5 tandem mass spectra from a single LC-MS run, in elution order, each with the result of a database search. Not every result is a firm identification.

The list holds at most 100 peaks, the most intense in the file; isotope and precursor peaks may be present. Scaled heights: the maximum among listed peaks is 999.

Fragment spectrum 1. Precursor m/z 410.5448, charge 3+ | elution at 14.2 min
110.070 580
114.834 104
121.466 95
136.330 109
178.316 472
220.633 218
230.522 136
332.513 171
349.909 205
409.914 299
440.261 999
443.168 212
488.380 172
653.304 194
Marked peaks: {"110.07": "Imm-H", "220.63": "y4++", "440.26": "y4+", "443.17": "b4+", "653.30": "b6+"}
Proposed sequence: M[Oxidation]SHAPLHPAPR (strong)
Modified residues: oxidation on M1
Formula: C53H84N18O14S

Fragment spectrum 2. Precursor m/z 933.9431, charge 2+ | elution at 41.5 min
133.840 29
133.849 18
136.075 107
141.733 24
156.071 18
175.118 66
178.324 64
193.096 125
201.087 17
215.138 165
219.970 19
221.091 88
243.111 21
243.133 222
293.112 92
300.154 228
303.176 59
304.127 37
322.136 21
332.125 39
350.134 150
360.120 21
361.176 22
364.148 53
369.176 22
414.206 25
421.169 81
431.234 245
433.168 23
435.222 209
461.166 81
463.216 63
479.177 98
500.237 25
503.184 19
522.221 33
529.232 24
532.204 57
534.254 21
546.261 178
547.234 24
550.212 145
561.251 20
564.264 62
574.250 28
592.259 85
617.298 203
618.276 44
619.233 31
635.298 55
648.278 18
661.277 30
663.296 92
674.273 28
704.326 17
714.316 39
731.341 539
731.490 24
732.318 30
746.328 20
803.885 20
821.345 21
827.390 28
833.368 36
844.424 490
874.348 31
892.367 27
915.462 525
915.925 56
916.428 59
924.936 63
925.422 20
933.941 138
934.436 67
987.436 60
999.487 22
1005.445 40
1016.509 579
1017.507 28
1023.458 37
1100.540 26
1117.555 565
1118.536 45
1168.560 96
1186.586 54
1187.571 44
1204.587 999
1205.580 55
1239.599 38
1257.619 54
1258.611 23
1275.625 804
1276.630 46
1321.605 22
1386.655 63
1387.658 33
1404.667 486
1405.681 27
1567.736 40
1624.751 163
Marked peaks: {"136.08": "Imm-Y", "175.12": "y1+", "193.10": "int. GY-CO", "201.09": "int. EA", "215.14": "a2+", "221.09": "int. GY", "243.13": "b2+", "293.11": "int. YE", "300.15": "b3+", "303.18": "y2+", "332.13": "int. EGY-H2O", "350.13": "int. EGY", "364.15": "int. YEA", "414.21": "y3-NH3+", "421.17": "int. GYEA", "431.23": "y3+", "435.22": "a4+", "463.22": "b4+", "479.18": "int. EGYE", "529.23": "y4-NH3+", "546.26": "y4+", "564.26": "a5+", "574.25": "b5-H2O+", "592.26": "b5+", "617.30": "y5+", "635.30": "a6+", "663.30": "b6+", "714.32": "y6-NH3+", "731.34": "y6+", "732.32": "b7-H2O+", "827.39": "y7-NH3+", "833.37": "b8-H2O+", "844.42": "y7+", "915.46": "y8+", "924.94": "parent-H2O++", "925.42": "parent-NH3++", "933.94": "parent++", "934.44": "parent++ M+1", "999.49": "y9-NH3+", "1005.45": "b10-H2O+", "1016.51": "y9+", "1017.51": "y9+ M+1", "1023.46": "b10+", "1117.56": "y10+", "1118.54": "b11-H2O+", "1186.59": "y11-H2O+", "1187.57": "y11-NH3+", "1204.59": "y11+", "1257.62": "y12-H2O+", "1275.63": "y12+", "1276.63": "y12+ M+1", "1386.66": "y13-H2O+", "1387.66": "y13-H2O+ M+1", "1404.67": "y13+", "1405.68": "y13+ M+1", "1567.74": "y14+", "1624.75": "y15+"}
Proposed sequence: IEGYEASTTALNADQQR (very strong)
Modified residues: none
Formula: C77H123N23O31

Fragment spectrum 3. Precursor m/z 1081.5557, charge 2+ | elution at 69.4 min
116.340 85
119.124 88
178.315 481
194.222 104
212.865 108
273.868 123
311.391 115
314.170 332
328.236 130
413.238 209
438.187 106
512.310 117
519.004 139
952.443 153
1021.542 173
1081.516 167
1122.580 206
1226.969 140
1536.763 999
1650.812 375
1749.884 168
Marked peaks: {"314.17": "b3+", "413.24": "b4+", "512.31": "b5+", "1021.54": "y9+", "1122.58": "y10+", "1536.76": "y14+", "1650.81": "y15+", "1749.88": "y16+"}
Proposed sequence: EALVVNPESTTGNILASQYR (strong)
Modified residues: none
Formula: C93H152N26O33

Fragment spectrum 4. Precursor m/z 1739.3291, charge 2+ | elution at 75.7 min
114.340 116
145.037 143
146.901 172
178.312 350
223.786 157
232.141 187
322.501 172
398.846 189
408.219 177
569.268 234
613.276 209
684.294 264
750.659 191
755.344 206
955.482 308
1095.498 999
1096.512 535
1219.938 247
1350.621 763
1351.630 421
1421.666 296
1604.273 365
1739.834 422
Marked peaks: {"232.14": "y2+", "569.27": "y5+", "684.29": "y6+", "755.34": "y7+", "955.48": "b10+", "1095.50": "y11+", "1350.62": "y14+", "1351.63": "y14+ M+1", "1421.67": "y15+"}
Proposed sequence: AVTPALSEDAPFFTPAGQQQAPSAPGSVADSSYGR (weak)

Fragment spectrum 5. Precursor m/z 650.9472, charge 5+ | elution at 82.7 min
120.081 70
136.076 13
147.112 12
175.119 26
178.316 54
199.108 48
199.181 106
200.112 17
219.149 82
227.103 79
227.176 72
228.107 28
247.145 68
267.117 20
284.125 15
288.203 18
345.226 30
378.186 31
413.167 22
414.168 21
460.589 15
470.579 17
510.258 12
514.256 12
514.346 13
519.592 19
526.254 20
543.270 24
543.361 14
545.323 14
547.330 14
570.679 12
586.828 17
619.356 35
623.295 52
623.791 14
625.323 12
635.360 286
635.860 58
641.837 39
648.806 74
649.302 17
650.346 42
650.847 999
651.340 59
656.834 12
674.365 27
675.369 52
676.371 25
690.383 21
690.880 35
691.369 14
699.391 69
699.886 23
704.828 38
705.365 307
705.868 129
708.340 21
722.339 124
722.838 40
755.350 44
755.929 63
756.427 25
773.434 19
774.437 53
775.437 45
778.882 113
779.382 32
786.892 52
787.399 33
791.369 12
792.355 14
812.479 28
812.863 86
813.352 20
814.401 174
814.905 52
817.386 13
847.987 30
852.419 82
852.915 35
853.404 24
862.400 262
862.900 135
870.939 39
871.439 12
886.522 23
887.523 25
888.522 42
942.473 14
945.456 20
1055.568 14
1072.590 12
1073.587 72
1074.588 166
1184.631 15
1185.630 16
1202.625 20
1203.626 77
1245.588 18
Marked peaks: {"120.08": "Imm-F", "175.12": "y1+", "288.20": "y2+", "345.23": "y3+", "519.59": "b14+++", "543.27": "b15+++", "545.32": "int. PPPRP", "586.83": "y11++", "635.36": "y12++", "635.86": "y12++ M+1", "648.81": "b12++", "649.30": "b12++ M+1", "690.38": "y13-H2O++", "690.88": "y13-NH3++", "699.39": "y13++", "699.89": "y13++ M+1", "722.34": "b13++", "722.84": "b13++ M+1", "755.93": "y14++", "756.43": "y14++ M+1", "778.88": "b14++", "779.38": "b14++ M+1", "812.48": "y15++", "814.40": "b15++", "814.91": "b15++ M+1", "847.99": "y16++", "870.94": "b16++", "871.44": "b16++ M+1"}
Proposed sequence: HDFVDRPEAGTAFLALLQPPPRPAPPDGLR (strong)
Modified residues: none
Formula: C148H228N42O41

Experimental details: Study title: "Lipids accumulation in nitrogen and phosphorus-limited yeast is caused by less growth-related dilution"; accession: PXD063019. Species listed for the study: Yarrowia lipolytica and Rhodotorula toruloides. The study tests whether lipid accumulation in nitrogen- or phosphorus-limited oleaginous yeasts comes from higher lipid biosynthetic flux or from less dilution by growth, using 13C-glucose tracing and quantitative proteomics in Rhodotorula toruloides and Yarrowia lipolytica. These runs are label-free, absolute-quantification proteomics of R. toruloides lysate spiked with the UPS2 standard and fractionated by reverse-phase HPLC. Conditions of this sample: strain: IFO0880; material: cells; method: label-free data-dependent acquisition, Orbitrap Fusion Lumos. Protease for the digest: trypsin. Fragmentation used: HCD.